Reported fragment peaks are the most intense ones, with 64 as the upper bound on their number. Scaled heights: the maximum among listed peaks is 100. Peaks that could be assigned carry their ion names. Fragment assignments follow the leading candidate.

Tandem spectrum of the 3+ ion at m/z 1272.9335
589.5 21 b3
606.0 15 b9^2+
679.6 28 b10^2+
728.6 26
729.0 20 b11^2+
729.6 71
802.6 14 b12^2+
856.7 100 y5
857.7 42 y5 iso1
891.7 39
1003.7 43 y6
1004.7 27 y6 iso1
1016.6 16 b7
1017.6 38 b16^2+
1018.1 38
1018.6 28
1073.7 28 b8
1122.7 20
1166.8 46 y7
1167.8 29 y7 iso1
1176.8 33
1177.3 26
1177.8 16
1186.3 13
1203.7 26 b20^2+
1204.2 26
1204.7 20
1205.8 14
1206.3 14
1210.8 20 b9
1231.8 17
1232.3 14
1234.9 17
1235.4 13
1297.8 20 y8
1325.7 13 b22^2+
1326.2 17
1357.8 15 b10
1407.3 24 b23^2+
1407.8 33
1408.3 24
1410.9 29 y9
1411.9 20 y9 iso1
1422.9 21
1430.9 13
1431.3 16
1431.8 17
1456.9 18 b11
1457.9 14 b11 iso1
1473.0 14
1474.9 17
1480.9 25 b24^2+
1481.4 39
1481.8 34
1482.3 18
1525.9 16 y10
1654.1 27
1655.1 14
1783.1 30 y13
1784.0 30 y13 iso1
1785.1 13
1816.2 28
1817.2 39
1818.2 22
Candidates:
  (+229.16)-DEDAENLGHFVM(+15.99)FPAN(+0.98)GSIDLMYFPYYGK(+229.16) selected as M+1 (confidence 65%)
  (+229.16)-DEDAEN(+0.98)LGHFVM(+15.99)FPAN(+0.98)GSIDLMYFPYYGK(+229.16) (confidence 10%)

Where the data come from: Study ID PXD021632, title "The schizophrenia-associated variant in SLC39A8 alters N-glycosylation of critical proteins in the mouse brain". The sample material stems from Mus musculus. Sample conditions: material: cerebral cortex; time: adult; extract: N-glycopeptides (HILIC and multi-lectin enrichment, PNGase F deglycosylated); fraction: 9. Digestion protease: trypsin. Instrument: Orbitrap Fusion Lumos; fragmentation: CID. Fragment masses are of low resolution, good to about 0.5 m/z.